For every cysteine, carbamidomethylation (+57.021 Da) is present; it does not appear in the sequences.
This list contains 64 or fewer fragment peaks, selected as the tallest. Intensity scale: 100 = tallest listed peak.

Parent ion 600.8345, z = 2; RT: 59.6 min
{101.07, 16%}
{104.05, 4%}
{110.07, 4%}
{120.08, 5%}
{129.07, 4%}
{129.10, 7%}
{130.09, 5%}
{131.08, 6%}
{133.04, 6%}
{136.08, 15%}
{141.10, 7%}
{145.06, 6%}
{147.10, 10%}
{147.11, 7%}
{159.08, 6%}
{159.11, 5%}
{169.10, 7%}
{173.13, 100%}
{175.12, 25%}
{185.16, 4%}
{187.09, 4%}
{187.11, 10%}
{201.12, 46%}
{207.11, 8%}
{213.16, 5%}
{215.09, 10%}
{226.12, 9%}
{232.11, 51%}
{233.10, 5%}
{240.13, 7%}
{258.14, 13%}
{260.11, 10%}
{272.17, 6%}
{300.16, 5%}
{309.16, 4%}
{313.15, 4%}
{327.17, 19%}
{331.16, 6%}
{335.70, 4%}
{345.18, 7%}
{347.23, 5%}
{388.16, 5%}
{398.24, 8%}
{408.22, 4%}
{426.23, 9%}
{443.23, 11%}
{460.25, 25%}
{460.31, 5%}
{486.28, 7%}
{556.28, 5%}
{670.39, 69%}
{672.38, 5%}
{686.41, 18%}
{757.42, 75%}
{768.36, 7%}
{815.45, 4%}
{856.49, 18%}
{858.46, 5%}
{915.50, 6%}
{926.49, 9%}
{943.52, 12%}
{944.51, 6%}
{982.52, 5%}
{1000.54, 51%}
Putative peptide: SLGSVSPLPSTR
Match confidence: 0.99
Calculated monoisotopic mass: 1199.6510 Da | Mass error: +2.9 ppm | Intensity explained: 62% | Bonds covered: 7 of 11 | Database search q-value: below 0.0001 | Residues whose order the peaks leave open: S1-L2, P7-L8, P9-T11
Assignments: 175.12 = y1+; 460.25 = y4+; 670.39 = y6+; 335.70 = y6++; 757.42 = y7+; 856.49 = y8+; 943.52 = y9+; 1000.54 = y10+; 201.12 = b2+; 258.14 = b3+; 345.18 = b4+; 443.23 = y4-NH3+; 926.49 = y9-NH3+; 240.13 = b3-H2O+; 327.17 = b4-H2O+; 426.23 = b5-H2O+; 173.13 = a2+; 145.06 = int. GS; 159.11 = int. SV-CO; 169.10 = int. SV-H2O; 187.11 = int. SV; 331.16 = int. GSVS

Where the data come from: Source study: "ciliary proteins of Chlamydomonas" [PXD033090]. Sample from Chlamydomonas reinhardtii. Sample details: strain: 21gr (CC-1690, mt+); genotype: wild type; material: cilia. Enzymatic digestion was performed using trypsin. Mass spectrometer: Q Exactive HF. Fragmentation method: HCD.